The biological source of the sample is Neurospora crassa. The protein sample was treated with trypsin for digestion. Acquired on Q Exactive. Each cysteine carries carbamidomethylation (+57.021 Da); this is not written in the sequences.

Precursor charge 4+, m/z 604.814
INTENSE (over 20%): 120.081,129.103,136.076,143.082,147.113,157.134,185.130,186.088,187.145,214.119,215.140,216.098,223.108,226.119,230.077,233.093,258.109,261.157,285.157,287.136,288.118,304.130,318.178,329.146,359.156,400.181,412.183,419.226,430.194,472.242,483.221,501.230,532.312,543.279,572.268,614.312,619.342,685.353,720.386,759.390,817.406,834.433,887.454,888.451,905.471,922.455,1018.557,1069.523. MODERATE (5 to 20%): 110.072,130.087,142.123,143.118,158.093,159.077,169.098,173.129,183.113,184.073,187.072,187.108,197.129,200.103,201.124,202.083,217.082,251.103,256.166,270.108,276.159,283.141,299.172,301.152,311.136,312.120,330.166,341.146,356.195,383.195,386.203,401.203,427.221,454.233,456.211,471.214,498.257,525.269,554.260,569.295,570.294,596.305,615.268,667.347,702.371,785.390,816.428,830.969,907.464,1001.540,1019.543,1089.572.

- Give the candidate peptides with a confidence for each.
  1. ITDAAAAAVNDVTNALANTSLTGNK, 0.99

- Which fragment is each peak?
  129.10 (y1-H2O) | 130.09 (y1-NH3) | 147.11 (y1) | 187.15 (a2) | 197.13 (b2-H2O) | 214.12 (internal AAA) | 215.14 (b2) | 256.17 (internal ALA) | 258.11 (internal DAA) | 261.16 (y2) | 270.11 (internal TDA-H2O) | 285.16 (internal AVN) | 287.14 (internal TNA) | 288.12 (internal TDA) | 299.17 (internal NAL) | 301.15 (y3-NH3) | 318.18 (y3) | 329.15 (internal VND) | 330.17 (b3) | 356.20 (internal AAVN) | 359.16 (internal TDAA) | 383.20 (b4-H2O) | 386.20 (internal VTNA) | 400.18 (internal AVND) | 401.20 (b4) | 419.23 (y4) | 430.19 (internal NDVT) | 454.23 (b5-H2O) | 472.24 (b5) | 525.27 (b6-H2O) | 532.31 (y5) | 543.28 (b6) | 596.31 (b7-H2O) | 614.31 (b7) | 619.34 (y6) | 667.35 (b8-H2O) | 685.35 (b8) | 702.37 (y14++) | 720.39 (y7) | 816.43 (y8-H2O) | 817.41 (y8-NH3) | 834.43 (y8) | 887.45 (y9-H2O) | 888.45 (y9-NH3) | 905.47 (y9) | 1001.54 (y10-NH3) | 1018.56 (y10)

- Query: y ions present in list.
  y1, y2, y3, y4, y5, y6, y7, y8, y9, y10 and y14.